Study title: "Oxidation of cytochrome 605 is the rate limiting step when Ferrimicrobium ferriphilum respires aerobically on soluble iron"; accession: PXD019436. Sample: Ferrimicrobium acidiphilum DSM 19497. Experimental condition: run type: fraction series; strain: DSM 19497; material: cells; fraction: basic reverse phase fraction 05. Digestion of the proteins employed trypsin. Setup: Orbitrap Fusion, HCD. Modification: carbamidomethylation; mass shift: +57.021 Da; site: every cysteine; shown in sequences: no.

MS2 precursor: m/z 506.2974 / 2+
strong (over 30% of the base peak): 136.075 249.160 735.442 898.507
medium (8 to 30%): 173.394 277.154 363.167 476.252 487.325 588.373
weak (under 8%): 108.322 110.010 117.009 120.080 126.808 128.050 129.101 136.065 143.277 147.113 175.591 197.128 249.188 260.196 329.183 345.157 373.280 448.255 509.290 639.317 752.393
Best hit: LYFTNLLK - 99%
Modifications: none; Elemental formula: C50H78N10O12; Calculated monoisotopic mass: 1010.5801 Da; Explained intensity: 86%; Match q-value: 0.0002; From protein: Uncharacterized protein (FEAC_08730, A0A0D8FWT2); Protein's organism: Ferrimicrobium acidiphilum; Observed mass: 1010.580 Da; Cleavage: one end was not made by the enzyme
Annotation:
- 120.080: imm. F
- 129.101: y(1)-H2O
- 136.075: imm. Y
- 147.113: y(1)
- 249.160: a(2)
- 260.196: y(2)
- 277.154: b(2)
- 329.183: int(TNL)
- 345.157: int(FTN-H2O)
- 363.167: int(FTN)
- 373.280: y(3)
- 476.252: int(FTNL)
- 487.325: y(4)
- 588.373: y(5)
- 639.317: b(5)
- 735.442: y(6)
- 752.393: b(6)
- 898.507: y(7)